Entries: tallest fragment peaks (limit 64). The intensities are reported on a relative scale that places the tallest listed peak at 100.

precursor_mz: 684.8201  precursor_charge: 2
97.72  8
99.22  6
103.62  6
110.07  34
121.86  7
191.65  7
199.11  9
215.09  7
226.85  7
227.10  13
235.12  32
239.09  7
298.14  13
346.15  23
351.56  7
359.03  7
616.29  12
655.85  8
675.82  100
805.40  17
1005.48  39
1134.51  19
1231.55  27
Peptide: unassigned

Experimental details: Sample from Homo sapiens. Recorded for this sample: run type: fraction series; strain: HEK293T Hsp90β knockout clone 19; material: HA-tag immunopurified Hsp90β complexes from transfected cells; treatment: no trypsin (limited proteolysis control); dose: 0 ng/uL trypsin; time: 6 min on ice; medium: DMEM with 10% FBS; extract: SDS-PAGE gel slices, in-gel tryptic digest; fraction: gel slice B. Data acquired on Q Exactive HF.